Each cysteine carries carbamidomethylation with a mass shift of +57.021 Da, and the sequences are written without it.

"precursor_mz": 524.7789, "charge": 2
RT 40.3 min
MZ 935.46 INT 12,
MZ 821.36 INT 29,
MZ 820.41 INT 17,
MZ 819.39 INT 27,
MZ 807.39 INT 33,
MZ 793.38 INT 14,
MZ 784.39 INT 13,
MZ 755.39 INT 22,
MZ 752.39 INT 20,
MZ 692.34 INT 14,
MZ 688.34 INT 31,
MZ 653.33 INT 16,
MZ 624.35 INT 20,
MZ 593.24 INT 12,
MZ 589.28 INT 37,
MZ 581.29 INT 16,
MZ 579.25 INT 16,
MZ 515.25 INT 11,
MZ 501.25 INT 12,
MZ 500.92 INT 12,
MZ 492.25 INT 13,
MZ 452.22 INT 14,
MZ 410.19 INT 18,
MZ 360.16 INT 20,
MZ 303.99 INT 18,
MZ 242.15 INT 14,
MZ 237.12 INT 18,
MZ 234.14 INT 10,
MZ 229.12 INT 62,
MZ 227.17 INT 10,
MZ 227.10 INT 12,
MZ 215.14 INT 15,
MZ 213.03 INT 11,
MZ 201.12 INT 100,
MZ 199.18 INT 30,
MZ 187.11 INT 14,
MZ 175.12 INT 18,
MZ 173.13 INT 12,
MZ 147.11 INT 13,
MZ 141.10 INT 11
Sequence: AALTLAM[+15.9949]ADR
Confidence: fairly confident, 90%
Elemental formula: C43H77N13O15S | Theoretical neutral mass: 1047.5383 Da | Share of listed intensity explained: 8% | Bonds covered: 4 of 9 | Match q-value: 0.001 | Organism: Bos taurus | Measured neutral mass: 1047.543 Da | Stretches of unproven order: A1-L3, A6-D9
Ion assignments: y1 (175.12) | y5 (579.25) | y6 (692.34) | y7 (793.38)

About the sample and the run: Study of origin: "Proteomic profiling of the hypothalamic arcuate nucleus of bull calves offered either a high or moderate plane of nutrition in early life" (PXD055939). The sample derives from Bos taurus. Sample details: material: hypothalamic arcuate nucleus. The proteins had been digested by trypsin. Measured on Q Exactive HF (HCD).